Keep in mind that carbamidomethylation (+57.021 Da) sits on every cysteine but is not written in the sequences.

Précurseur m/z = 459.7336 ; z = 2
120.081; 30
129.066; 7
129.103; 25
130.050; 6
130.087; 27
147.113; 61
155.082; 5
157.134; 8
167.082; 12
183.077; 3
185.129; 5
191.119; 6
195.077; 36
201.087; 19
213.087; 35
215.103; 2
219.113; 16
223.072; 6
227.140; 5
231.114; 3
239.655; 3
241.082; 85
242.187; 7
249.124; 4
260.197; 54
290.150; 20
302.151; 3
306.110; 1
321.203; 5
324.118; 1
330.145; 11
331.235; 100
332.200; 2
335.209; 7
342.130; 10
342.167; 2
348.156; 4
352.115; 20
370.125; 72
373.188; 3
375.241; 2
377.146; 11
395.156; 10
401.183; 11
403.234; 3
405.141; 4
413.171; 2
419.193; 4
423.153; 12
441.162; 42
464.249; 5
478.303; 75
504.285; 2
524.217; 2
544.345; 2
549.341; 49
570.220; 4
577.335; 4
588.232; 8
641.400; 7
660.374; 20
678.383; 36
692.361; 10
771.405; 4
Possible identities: {"[-17.0265]-QEEAFALK": "99%"}
PTMs: cyclisation to pyroglutamate on the N-terminus
Formula: C42H63N9O14
Precursor error: +3.5 ppm
Matched intensity: 83%
Species: Homo sapiens
Identified fragments:
120.081: immonium F
129.103: y(1)-H2O
130.087: y(1)-NH3
147.113: y(1)
157.134: int AL-CO
183.077: int EA-H2O
185.129: int AL
191.119: int AF-CO
201.087: int EA
213.087: a(2)
219.113: int AF
223.072: b(2)-H2O
239.655: y(4)++
241.082: b(2)
242.187: y(2)-H2O
260.197: y(2)
290.150: int AFA
330.145: int EAF-H2O
331.235: y(3)
332.200: int FAL
342.130: a(3)
348.156: int EAF
352.115: b(3)-H2O
370.125: b(3)
403.234: int AFAL
419.193: int EAFA
423.153: b(4)-H2O
441.162: b(4)
478.303: y(4)
549.341: y(5)
570.220: b(5)-H2O
588.232: b(5)
660.374: y(6)-H2O
678.383: y(6)

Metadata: Derived from Homo sapiens. Proteins were proteolysed with trypsin. Fragmentation method: HCD.